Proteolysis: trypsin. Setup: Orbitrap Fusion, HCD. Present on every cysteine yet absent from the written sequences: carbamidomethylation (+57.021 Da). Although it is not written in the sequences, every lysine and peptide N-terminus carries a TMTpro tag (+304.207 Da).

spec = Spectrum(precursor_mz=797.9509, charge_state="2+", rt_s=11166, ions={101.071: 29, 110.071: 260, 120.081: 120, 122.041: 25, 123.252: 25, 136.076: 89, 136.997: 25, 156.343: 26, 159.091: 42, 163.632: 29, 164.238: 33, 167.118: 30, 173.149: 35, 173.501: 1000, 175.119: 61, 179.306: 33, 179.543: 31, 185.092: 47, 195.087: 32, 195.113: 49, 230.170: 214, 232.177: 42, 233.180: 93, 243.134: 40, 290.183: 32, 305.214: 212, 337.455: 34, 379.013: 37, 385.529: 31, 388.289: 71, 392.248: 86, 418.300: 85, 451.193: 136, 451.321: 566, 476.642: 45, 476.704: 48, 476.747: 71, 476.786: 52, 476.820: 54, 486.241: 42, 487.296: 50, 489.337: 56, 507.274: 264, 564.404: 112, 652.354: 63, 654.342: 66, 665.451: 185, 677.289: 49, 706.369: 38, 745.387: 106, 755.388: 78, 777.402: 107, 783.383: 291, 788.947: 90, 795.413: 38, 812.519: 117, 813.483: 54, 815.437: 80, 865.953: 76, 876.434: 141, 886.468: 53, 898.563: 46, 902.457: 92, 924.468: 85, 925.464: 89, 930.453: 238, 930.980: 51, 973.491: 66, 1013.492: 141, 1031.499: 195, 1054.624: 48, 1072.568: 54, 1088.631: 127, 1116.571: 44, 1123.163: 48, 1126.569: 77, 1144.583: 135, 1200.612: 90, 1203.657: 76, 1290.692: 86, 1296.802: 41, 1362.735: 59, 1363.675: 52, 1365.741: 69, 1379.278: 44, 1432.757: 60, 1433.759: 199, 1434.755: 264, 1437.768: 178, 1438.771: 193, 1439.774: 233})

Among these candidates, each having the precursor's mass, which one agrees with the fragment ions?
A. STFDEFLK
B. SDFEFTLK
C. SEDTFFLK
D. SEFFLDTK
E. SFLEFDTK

B, sequence SDFEFTLK. A count of matched b and y ions gives 7 for A, 13 for B, 6 for C, 5 for D and 4 for E.

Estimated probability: 99%
Identified fragments: 451.321 = y1; 783.383 = b4; 507.274 = b2; 930.453 = b5; 305.214 = cleaved tag; 1031.499 = b6; 665.451 = y3; 1013.492 = b6-H2O; 1144.583 = b7; 1088.631 = y6; 120.081 = Imm-F; 812.519 = y4; 564.404 = y2; 902.457 = a5; 788.947 = parent-H2O++; 392.248 = b1; 755.388 = a4; 1126.569 = b7-H2O; 1203.657 = y7; 654.342 = b3